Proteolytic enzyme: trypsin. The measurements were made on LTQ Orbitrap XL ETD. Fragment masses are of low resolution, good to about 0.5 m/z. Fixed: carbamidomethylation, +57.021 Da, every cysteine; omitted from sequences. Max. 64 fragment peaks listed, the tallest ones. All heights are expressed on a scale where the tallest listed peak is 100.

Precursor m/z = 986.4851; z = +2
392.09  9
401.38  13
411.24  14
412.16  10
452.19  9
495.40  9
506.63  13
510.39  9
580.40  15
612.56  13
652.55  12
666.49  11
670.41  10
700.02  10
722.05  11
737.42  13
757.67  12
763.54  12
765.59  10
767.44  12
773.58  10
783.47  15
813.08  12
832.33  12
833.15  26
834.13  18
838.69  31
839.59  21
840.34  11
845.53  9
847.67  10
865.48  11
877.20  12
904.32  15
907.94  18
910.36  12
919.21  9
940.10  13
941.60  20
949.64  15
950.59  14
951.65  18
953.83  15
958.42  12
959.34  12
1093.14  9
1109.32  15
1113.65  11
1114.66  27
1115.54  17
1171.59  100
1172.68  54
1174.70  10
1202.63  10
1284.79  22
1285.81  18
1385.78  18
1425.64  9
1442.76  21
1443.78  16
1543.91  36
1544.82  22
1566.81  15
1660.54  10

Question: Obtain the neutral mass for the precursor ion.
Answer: Using (m/z − 1.00728) × 2, the mass is 1970.956 Da.

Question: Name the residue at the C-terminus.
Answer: Residue: lysine (K).

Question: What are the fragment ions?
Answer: 411.24 (b4-H2O); 666.49 (y5); 670.41 (b7-H2O); 722.05 (y13++); 737.42 (y6); 773.58 (a8); 783.47 (b8-H2O); 838.69 (y7); 839.59 (y7 13C); 865.48 (y15++); 1114.66 (y9); 1115.54 (y9 13C); 1171.59 (y10); 1172.68 (y10 13C); 1284.79 (y11); 1285.81 (y11 13C); 1385.78 (y12); 1442.76 (y13); 1443.78 (y13 13C); 1543.91 (y14); 1544.82 (y14 13C)

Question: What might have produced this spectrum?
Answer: GQGWTGTLGFETACVLFK - 0.99

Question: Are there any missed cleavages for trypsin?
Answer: No site was missed.

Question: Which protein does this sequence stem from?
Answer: Uncharacterized protein (TCDM_06028, V5BCY2), residues 158 to 175.